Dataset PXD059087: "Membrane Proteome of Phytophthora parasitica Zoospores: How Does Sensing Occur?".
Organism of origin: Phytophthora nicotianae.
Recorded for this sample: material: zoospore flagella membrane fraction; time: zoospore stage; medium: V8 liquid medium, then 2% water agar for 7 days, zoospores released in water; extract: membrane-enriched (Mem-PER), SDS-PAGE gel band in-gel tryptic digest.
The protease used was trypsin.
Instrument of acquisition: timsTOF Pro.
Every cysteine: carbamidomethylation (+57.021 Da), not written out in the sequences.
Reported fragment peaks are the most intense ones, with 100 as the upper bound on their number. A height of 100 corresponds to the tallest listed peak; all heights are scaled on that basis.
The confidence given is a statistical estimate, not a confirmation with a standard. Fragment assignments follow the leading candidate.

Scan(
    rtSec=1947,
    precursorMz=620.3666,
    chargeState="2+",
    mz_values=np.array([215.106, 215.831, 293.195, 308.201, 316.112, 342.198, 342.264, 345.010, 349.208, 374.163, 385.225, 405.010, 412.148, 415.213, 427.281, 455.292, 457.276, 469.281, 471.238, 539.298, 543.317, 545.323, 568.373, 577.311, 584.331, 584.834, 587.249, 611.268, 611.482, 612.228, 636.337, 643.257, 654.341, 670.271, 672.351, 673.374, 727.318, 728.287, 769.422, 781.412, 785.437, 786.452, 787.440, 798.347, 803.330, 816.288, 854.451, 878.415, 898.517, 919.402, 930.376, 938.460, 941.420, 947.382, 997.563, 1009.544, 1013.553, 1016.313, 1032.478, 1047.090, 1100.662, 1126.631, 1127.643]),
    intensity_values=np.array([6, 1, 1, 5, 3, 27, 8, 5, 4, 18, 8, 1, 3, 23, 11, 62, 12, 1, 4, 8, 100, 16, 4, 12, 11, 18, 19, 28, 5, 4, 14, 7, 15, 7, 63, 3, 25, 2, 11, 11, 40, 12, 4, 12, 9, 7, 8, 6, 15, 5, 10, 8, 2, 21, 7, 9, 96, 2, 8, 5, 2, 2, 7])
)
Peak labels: y3+ = 349.208, y5+ = 543.317, y6+ = 672.351, y7+ = 785.437, y8+ = 898.517, y9+ = 1013.553, y10+ = 1126.631, b3+ = 342.198, b4+ = 455.292, b5+ = 568.373, y6-H2O+ = 654.341
Ranked matches: {"ILDLLEPPTTK": "firm, 99%"}
Elemental formula: C57H98N12O18; Calculated mass: 1238.7122 Da; Precursor mass error: +5.2 ppm; Matched intensity: 48%; Backbone bonds with an ion: 7 of 10; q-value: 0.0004; Residues the ladder does not order: T9-K11